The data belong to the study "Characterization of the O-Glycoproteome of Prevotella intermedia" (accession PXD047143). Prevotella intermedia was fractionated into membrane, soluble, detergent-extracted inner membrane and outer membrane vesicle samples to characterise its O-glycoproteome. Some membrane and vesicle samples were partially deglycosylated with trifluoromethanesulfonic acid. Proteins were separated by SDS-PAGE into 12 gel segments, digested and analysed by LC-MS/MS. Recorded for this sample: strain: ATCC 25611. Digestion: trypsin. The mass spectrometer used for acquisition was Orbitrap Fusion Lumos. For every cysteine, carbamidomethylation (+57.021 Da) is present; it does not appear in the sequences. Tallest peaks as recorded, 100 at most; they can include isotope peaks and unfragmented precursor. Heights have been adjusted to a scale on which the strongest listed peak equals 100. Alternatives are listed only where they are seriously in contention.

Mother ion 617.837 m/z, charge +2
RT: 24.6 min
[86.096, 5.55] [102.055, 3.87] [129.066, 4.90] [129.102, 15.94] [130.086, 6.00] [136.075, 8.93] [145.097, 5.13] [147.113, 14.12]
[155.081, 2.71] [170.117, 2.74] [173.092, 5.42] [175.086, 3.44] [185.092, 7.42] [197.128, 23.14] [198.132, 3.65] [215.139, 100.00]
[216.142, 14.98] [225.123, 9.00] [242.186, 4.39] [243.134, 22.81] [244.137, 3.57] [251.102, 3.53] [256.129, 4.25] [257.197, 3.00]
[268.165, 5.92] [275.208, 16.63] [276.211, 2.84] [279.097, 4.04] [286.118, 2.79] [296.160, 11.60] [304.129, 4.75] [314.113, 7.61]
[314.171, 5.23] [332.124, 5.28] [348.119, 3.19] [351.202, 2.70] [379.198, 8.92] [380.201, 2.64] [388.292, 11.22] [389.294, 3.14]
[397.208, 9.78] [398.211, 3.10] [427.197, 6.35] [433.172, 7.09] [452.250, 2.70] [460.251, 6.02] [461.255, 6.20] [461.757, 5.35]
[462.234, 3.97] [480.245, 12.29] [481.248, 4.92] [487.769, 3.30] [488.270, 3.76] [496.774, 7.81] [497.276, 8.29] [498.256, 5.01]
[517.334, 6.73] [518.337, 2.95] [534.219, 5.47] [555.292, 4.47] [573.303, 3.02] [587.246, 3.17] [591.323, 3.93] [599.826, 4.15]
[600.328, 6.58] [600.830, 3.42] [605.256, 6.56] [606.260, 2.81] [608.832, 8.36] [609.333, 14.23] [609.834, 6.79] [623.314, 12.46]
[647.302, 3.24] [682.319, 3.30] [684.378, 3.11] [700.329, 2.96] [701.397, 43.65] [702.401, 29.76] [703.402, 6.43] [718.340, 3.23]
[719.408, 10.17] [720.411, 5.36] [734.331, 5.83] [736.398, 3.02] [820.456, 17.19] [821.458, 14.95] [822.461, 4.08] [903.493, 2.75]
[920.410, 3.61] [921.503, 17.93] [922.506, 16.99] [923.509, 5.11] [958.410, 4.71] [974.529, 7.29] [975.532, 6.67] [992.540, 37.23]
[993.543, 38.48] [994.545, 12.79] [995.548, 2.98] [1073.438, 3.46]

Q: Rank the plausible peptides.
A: EIATTW[Oxidation]EIKK
Probability correct: 90%

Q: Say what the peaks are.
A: 86.096 [immonium L/I]; 102.055 [a1]; 129.102 [y1-H2O]; 130.086 [y1-NH3]; 145.097 [internal AT-CO]; 147.113 [y1]; 155.081 [internal AT-H2O]; 173.092 [internal AT]; 215.139 [a2]; 216.142 [a2 13C]; 225.123 [b2-H2O]; 242.186 [internal IK]; 243.134 [b2]; 244.137 [b2 13C]; 257.197 [y2-H2O]; 275.208 [y2]; 276.211 [y2 13C]; 286.118 [internal TW[Oxidation]-H2O]; 296.160 [b3-H2O]; 304.129 [internal TW[Oxidation]]; 314.113 [internal W[Oxidation]E-H2O]; 314.171 [b3]; 332.124 [internal W[Oxidation]E]; 351.202 [y5-H2O²⁺]; 388.292 [y3]; 389.294 [y3 13C]; 397.208 [b4-H2O]; 398.211 [b4-H2O 13C]; 433.172 [internal TW[Oxidation]E]; 452.250 [y7-H2O²⁺]; 461.255 [y7²⁺]; 461.757 [y7²⁺ 13C]; 487.769 [y8-H2O²⁺]; 488.270 [y8-H2O²⁺ 13C]; 496.774 [y8²⁺]; 497.276 [y8²⁺ 13C]; 498.256 [b5-H2O]; 517.334 [y4]; 518.337 [y4 13C]; 534.219 [internal TTW[Oxidation]E]; 573.303 [internal W[Oxidation]EIK]; 608.832 [precursor-H2O²⁺]; 700.329 [b6-H2O]; 701.397 [y5-H2O]; 702.401 [y5-H2O 13C]; 703.402 [y5-H2O 13C2]; 718.340 [b6]; 719.408 [y5]; 720.411 [y5 13C]; 820.456 [y6]; 821.458 [y6 13C]; 822.461 [y6 13C2]; 903.493 [y7-H2O]; 921.503 [y7]; 922.506 [y7 13C]; 923.509 [y7 13C2]; 974.529 [y8-H2O]; 975.532 [y8-H2O 13C]; 992.540 [y8]; 993.543 [y8 13C]; 994.545 [y8 13C2]; 995.548 [y8 13C3]

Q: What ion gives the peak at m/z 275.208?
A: At m/z 275.208: y2, corresponding to the last 2 residues (KK), charge 1+.